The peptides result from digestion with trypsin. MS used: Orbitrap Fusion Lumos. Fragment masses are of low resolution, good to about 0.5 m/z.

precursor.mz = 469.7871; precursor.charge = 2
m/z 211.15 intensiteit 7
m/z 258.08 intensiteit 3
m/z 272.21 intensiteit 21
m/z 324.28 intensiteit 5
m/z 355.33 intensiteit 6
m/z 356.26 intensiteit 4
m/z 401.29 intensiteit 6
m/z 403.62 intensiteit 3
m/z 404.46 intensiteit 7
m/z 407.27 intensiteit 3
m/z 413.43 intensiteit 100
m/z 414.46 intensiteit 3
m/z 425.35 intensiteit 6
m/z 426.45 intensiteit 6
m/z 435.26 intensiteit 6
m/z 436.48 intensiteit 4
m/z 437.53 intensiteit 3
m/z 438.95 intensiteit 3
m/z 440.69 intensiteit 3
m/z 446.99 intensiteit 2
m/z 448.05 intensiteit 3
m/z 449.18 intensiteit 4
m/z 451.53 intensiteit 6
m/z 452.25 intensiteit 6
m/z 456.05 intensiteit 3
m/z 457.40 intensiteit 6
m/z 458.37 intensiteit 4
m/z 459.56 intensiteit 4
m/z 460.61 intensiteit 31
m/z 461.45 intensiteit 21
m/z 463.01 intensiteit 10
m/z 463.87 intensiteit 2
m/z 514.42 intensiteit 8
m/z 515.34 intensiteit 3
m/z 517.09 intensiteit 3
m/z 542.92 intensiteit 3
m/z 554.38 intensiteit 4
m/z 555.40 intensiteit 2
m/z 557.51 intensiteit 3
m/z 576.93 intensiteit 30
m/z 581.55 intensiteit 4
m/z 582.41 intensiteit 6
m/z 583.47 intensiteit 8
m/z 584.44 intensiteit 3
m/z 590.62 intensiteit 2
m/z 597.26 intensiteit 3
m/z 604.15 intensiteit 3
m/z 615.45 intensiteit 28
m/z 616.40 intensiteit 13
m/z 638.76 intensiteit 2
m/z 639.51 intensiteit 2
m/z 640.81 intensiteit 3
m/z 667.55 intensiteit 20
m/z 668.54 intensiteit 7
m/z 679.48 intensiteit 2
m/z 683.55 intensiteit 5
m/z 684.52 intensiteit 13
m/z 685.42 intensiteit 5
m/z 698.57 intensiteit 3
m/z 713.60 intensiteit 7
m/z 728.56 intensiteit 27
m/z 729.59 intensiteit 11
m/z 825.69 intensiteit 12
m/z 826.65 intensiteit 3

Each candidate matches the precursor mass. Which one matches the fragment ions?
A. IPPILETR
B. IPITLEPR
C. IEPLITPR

Final answer: B, IPITLEPR. Matching b and y ions: 4 for A, 12 for B and 4 for C.

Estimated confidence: secure, 99%
Annotated peaks: 211.15 is b2, 272.21 is y2, 324.28 is b3, 401.29 is y3, 407.27 is b4-H2O, 413.43 is y7++, 425.35 is b4, 460.61 is precursor-H2O++, 514.42 is y4, 515.34 is y4 isotope, 615.45 is y5, 616.40 is y5 isotope, 667.55 is b6, 668.54 is b6 isotope, 728.56 is y6, 729.59 is y6 isotope, 825.69 is y7, 826.65 is y7 isotope